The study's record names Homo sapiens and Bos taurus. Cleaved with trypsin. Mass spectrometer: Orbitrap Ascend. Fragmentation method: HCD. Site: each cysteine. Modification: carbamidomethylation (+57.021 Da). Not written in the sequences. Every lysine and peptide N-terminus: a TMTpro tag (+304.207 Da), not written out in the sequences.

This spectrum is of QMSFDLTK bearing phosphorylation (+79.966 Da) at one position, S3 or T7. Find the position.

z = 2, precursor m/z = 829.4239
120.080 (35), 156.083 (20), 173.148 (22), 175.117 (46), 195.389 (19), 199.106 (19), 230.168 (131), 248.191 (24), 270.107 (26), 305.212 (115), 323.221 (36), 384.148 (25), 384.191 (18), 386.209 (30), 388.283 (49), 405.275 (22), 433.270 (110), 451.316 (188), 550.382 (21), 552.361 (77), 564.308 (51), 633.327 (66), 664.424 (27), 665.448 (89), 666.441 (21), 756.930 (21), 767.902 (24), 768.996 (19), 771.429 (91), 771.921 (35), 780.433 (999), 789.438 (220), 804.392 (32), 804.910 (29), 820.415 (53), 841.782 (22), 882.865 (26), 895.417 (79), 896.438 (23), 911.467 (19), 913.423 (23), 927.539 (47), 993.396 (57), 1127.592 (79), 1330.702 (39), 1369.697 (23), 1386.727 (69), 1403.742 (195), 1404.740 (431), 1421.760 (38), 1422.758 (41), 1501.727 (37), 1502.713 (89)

When tested against y2 at 552.361, y3 at 665.448 and b5 at 993.396, the placement at S3 holds and the placement at T7 does not. Modification site S3, peptide QMS[Phospho]FDLTK.

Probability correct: 0.99
Ion assignments:
451.316  y1
552.361  y2
665.448  y3
927.539  y5
433.270  b1
564.308  b2
993.396  b5
1127.592  y7-H3PO4
633.327  b3-H3PO4
895.417  b5-H3PO4
405.275  a1
780.433  precursor-H3PO4++
820.415  precursor-H2O++
120.080  imm F
305.212  cleaved tag